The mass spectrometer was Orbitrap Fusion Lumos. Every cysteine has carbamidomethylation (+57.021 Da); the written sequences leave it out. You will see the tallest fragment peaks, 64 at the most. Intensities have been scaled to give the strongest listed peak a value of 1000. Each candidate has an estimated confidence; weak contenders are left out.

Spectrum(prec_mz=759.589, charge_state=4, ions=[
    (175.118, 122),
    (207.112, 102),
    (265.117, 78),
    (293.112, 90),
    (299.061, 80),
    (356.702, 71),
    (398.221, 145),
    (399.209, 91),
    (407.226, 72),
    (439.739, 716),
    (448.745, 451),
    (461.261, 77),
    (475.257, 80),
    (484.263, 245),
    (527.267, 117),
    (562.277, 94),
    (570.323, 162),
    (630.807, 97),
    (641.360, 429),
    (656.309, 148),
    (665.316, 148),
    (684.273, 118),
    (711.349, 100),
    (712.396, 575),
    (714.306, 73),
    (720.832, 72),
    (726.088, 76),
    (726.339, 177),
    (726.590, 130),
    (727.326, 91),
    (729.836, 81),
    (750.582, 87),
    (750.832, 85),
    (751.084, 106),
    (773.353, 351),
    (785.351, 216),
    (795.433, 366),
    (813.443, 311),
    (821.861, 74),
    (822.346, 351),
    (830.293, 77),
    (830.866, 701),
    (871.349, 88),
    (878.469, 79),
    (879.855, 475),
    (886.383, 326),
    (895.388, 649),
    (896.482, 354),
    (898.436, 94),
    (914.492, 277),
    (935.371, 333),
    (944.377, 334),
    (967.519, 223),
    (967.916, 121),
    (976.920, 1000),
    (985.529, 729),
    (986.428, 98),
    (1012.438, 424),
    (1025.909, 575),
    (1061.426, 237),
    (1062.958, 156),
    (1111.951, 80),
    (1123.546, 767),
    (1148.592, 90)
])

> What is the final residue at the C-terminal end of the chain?
Arginine (R)

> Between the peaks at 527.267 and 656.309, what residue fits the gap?
It works out to 129.042, which fits glutamate (E) (residue mass 129.043).

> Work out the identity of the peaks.
175.118 [y1], 265.117 [YE-CO internal], 293.112 [YE internal], 356.702 [b8++], 398.221 [b9-H2O++], 399.209 [y3], 407.226 [b9++], 448.745 [b10-H2O++], 484.263 [b11-H2O++], 527.267 [y4], 562.277 [y9++], 570.323 [b6], 630.807 [y10++], 641.360 [b7], 656.309 [y5], 665.316 [y11-H3PO4++], 684.273 [y16+++], 712.396 [b8], 714.306 [y11++], 729.836 [y12-H3PO4++], 773.353 [y13-H3PO4++], 785.351 [y6], 795.433 [b9-H2O], 813.443 [b9], 822.346 [y13++], 830.866 [y14-H3PO4++], 871.349 [y14-NH3++], 879.855 [y14++], 895.388 [y15-H3PO4++], 896.482 [b10-H2O], 898.436 [y7], 914.492 [b10], 935.371 [y15-H2O++], 944.377 [y15++], 967.519 [b11-H2O], 976.920 [y16-H3PO4++], 985.529 [b11], 1012.438 [y17-H3PO4++], 1025.909 [y16++], 1061.426 [y17++], 1062.958 [y18-H3PO4++], 1111.951 [y18++], 1123.546 [y9], 1148.592 [b12]

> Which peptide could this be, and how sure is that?
KGLAEAAATTAYEDSES(ph)HPQIEEQSHR 0.98

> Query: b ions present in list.
b6, b7, b8, b9, b10, b11 and b12.

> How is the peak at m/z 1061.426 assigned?
That peak, m/z 1061.426, is y17++: the last 17 residues (AYEDSESHPQIEEQSHR), charge 2+.

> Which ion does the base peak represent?
The peak at m/z 976.920 comes from y16-H3PO4++, that is, the last 16 residues (YEDSESHPQIEEQSHR), charge 2+ after loss of phosphoric acid.